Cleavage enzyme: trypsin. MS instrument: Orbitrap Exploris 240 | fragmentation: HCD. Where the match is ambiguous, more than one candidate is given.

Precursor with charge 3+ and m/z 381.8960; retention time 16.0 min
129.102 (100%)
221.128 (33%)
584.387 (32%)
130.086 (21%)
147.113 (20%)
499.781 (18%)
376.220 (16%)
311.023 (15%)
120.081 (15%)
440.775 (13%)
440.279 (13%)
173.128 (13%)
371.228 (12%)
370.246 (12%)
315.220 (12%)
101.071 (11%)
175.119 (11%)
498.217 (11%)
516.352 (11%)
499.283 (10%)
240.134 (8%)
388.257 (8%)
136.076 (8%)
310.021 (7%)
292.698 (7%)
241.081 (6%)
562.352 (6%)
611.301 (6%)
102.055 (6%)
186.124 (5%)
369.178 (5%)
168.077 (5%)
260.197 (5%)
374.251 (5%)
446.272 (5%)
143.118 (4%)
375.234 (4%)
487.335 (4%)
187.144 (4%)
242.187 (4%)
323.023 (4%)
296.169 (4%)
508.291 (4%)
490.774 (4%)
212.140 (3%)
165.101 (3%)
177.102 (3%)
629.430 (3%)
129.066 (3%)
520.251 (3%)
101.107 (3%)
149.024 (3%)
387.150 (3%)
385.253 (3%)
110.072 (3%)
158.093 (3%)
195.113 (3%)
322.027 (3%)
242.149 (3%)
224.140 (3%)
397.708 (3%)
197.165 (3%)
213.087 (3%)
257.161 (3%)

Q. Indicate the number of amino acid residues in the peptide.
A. Its length is 9 residues.

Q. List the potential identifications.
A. KQEELKQLK - very strong

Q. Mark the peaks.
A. Imm-Q at 101.071 | a1 at 101.107 | Imm-E at 102.055 | b2-H2O^2 at 120.081 | y1-H2O at 129.102 | y1-NH3 at 130.086 | y1 at 147.113 | b2-NH3 at 240.134 | y2-H2O at 242.187 | b2 at 257.161 | y2 at 260.197 | y5^2 at 315.220 | b3-NH3 at 369.178 | y3-H2O at 370.246 | y3-NH3 at 371.228 | prec-NH3^3 at 376.220 | internal QEE at 387.150 | y3 at 388.257 | b8-NH3^2 at 490.774 | b4-NH3 at 498.217 | b8^2 at 499.283 | y8-NH3^2 at 499.781 | y8^2 at 508.291 | y4 at 516.352 | b5-NH3 at 611.301 | y5 at 629.430

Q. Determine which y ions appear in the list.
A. y1, y2, y3, y4, y5 and y8.

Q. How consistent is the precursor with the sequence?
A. Since the calculated m/z is 381.8959, the error works out to +0.2 ppm.

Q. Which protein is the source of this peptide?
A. Protein KRI1 homolog (KRI1, Q8N9T8), residues 346 to 354.